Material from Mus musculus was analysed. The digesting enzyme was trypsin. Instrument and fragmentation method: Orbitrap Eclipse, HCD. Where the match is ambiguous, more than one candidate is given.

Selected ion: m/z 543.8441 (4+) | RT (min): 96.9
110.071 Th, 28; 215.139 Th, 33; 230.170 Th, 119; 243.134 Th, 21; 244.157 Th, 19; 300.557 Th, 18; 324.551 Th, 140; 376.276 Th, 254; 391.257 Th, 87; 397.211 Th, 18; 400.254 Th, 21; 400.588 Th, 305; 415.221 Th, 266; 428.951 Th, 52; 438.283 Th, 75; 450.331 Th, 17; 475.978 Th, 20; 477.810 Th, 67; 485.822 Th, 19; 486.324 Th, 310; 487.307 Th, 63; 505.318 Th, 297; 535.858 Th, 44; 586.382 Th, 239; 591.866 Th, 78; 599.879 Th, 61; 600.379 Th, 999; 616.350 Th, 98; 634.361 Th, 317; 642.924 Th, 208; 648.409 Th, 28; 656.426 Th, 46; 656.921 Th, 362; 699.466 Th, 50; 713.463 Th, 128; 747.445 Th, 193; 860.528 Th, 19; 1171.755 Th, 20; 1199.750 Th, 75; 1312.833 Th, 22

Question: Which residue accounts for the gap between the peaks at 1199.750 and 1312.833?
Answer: Gap: 113.083 | Match: leucine or isoleucine (L/I) | Residue mass: 113.084

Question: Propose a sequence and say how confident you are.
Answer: [+229.1629]-RK[+229.1629]LDVEIILEEK[+229.1629]
ID confidence: 99%

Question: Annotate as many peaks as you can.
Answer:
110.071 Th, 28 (?); 215.139 Th, 33 (internal-EI-CO); 230.170 Th, 119 (intact tag); 243.134 Th, 21 (internal-EI); 244.157 Th, 19 (y2-H2O++); 300.557 Th, 18 (?); 324.551 Th, 140 (b4+++); 376.276 Th, 254 (y1); 391.257 Th, 87 (?); 397.211 Th, 18 (?); 400.254 Th, 21 (?); 400.588 Th, 305 (b6+++); 415.221 Th, 266 (?); 428.951 Th, 52 (?); 438.283 Th, 75 (b7+++); 450.331 Th, 17 (?); 475.978 Th, 20 (b8+++); 477.810 Th, 67 (b4-NH3++); 485.822 Th, 19 (?); 486.324 Th, 310 (b4++); 487.307 Th, 63 (y6++); 505.318 Th, 297 (y2); 535.858 Th, 44 (b5++); 586.382 Th, 239 (?); 591.866 Th, 78 (b6-NH3++); 599.879 Th, 61 (?); 600.379 Th, 999 (b6++); 616.350 Th, 98 (y3-H2O); 634.361 Th, 317 (y3); 642.924 Th, 208 (?); 648.409 Th, 28 (b7-NH3++); 656.426 Th, 46 (?); 656.921 Th, 362 (b7++); 699.466 Th, 50 (?); 713.463 Th, 128 (b8++); 747.445 Th, 193 (y4); 860.528 Th, 19 (y5); 1171.755 Th, 20 (a6); 1199.750 Th, 75 (b6); 1312.833 Th, 22 (b7)

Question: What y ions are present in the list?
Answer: y1, y2, y3, y4, y5 and y6.